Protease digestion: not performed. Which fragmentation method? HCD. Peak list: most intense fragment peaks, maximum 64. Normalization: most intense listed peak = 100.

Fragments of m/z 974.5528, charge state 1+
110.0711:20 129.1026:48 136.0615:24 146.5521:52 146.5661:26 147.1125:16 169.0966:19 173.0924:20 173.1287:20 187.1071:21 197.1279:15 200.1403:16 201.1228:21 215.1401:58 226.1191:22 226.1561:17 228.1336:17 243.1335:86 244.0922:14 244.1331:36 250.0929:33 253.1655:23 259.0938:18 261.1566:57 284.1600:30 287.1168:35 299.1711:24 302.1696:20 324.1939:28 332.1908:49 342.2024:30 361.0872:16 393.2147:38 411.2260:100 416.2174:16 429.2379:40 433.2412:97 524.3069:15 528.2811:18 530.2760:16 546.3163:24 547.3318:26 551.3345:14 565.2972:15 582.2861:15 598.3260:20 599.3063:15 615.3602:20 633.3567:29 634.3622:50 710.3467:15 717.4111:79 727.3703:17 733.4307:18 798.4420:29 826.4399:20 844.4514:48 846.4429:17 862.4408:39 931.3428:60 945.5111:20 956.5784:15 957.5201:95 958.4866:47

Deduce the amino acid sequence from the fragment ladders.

Precursor (1+) at m/z 974.5528: neutral mass 973.546 Da.

y ladder as read from the C-terminus, with water plus a proton (19.018) as the base:
y1 147.1125: +128.0947 = K
y2 261.1566: +114.0441 = N
y3 332.1908: +71.0342 = A
y4 433.2412: +101.0504 = T
y6 633.3567: +200.1155 = a gap that may be L/I + S, or T + V (this step gives no order)
Whole peptide (MH+) minus the last y ion: 341.20 = a gap that this step does not resolve

b series read N-terminus first; origin at a proton (1.007):
b2 243.1335: +242.1262 = a gap that may be E + L/I, or K + N (this step gives no order)
b3 342.2024: +99.0689 = V
b4 429.2379: +87.0355 = S

The complement of y 433.2412 lies 113.08 from b 429.2379: L/I

What the steps support is [242.1262]VSLTANK; they leave the rest open. L is written for L/I.

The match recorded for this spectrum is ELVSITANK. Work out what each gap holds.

EL accounts for the 242.1262 gap (calc. 242.127).
Whole peptide: calculated 973.544 Da, measured 973.546.

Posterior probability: 0.99
Marked peaks:
129.1026  y1-H2O
147.1125  y1
215.1401  a2
243.1335  b2
261.1566  y2
284.1600  internal SIT-H2O
302.1696  internal SIT
332.1908  y3
342.2024  b3
411.2260  b4-H2O
416.2174  y4-NH3
429.2379  b4
433.2412  y4
524.3069  b5-H2O
633.3567  y6
957.5201  parent-NH3